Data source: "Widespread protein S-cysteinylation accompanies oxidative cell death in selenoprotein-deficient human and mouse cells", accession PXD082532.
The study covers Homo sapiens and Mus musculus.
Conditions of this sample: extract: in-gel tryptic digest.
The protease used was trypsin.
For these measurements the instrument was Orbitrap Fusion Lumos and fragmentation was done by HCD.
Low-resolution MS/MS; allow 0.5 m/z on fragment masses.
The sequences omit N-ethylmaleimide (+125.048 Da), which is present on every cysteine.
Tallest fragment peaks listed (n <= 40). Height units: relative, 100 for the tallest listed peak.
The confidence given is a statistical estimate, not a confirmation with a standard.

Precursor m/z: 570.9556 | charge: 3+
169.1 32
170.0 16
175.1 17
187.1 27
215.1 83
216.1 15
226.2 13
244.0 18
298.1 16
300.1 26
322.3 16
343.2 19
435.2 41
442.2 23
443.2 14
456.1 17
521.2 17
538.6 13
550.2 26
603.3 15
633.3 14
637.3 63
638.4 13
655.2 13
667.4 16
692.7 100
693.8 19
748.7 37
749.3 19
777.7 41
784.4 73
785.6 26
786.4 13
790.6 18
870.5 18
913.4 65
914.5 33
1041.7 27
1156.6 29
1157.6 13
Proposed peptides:
1. (+26.02)-MGIGGLDKEFSDIFR, moderate, 80%
2. another sequence or form, very low, 20%
Measured neutral mass: 1709.845 Da
Fragment annotation: 175.1 y1, 187.1 a2, 215.1 b2, 300.1 a3, 322.3 y2, 435.2 y3, 442.2 b5, 521.2 y8 2+, 550.2 y4, 637.3 y5, 638.4 y5 M+1, 692.7 y12 2+, 748.7 y13 2+, 777.7 y14 2+, 784.4 y6, 785.6 y6 M+1, 913.4 y7, 914.5 y7 M+1, 1041.7 y8, 1156.6 y9, 1157.6 y9 M+1